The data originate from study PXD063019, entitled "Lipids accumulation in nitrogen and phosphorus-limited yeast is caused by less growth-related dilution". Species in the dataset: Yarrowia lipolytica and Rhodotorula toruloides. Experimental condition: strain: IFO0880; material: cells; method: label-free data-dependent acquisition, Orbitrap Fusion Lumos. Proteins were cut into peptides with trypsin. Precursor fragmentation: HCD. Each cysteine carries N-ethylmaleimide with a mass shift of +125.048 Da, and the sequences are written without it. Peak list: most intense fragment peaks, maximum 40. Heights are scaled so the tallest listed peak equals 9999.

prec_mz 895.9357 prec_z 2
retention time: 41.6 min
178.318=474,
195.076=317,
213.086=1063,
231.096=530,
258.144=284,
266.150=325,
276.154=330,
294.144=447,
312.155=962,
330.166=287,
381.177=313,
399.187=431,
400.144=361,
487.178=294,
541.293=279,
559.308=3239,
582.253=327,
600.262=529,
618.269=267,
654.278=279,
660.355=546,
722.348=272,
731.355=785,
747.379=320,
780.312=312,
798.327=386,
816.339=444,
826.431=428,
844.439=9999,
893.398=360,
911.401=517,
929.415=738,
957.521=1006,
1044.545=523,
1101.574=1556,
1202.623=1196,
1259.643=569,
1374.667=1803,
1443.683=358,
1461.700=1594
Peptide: ETVSN[+0.9840]GTGSIPSTPSVEK, very strong, 99%
PTMs: deamidation on N5; Calculated mass: 1789.8582 Da; Mass error: -0.7 ppm; Matched intensity: 84%; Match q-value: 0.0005; Observed mass: 1789.857 Da
Annotated peaks: 844.439 (y8), 559.308 (y5), 1374.667 (y14), 1461.700 (y15), 1101.574 (y11), 1202.623 (y12), 213.086 (b2-H2O), 957.521 (y9), 312.155 (b3-H2O), 731.355 (y15^2+), 929.415 (b10-H2O), 1259.643 (y13), 660.355 (y6), 231.096 (b2), 1044.545 (y10), 816.339 (b9-H2O), 399.187 (b4-H2O), 826.431 (y8-H2O), 1443.683 (y15-H2O), 276.154 (y2), 747.379 (y7), 330.166 (b3), 258.144 (y2-H2O), 541.293 (y5-H2O), 722.348 (y15-H2O^2+)